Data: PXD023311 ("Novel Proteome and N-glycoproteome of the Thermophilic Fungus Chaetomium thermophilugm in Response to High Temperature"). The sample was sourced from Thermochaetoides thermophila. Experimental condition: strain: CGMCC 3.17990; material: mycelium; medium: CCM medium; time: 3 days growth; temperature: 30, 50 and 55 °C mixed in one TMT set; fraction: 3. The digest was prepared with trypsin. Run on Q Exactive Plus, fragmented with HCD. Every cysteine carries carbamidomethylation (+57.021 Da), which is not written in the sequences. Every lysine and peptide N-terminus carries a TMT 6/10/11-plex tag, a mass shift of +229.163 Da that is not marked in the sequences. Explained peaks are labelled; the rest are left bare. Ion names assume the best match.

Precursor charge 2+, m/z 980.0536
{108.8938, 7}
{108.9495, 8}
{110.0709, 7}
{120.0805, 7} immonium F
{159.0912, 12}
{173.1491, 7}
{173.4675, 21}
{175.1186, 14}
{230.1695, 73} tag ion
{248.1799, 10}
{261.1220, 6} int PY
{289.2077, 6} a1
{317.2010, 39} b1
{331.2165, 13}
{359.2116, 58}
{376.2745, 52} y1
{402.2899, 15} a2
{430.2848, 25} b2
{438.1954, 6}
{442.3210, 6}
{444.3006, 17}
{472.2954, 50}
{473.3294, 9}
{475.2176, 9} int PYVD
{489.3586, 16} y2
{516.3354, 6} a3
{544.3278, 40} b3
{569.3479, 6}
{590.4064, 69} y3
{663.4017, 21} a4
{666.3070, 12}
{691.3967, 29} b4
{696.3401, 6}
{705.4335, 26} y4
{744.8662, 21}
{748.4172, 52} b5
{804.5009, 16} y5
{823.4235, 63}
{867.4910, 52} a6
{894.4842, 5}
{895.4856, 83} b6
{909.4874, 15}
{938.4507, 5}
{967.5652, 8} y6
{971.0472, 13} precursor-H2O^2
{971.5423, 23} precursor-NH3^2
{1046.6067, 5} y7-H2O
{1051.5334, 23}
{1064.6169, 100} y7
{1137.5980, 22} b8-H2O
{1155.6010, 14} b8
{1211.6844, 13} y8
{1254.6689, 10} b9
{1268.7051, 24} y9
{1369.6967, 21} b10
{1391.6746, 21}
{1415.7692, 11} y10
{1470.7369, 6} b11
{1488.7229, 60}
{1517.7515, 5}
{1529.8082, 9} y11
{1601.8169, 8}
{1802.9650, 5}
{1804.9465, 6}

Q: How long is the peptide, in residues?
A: 13 residues.

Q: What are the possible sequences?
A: SINFGFPYVDTLK - 99%
Apparently also in the isolation window: ELPPQDIDWWYIR, charge 2, m/z 980.51; its peaks: y1 at 175.1186, b2 at 472.2954, b3 at 569.3479, y5 at 823.4235, b6 at 909.4874, y6 at 938.4507, y7 at 1051.5334, y10 at 1391.6746, y11 at 1488.7229, y12 at 1601.8169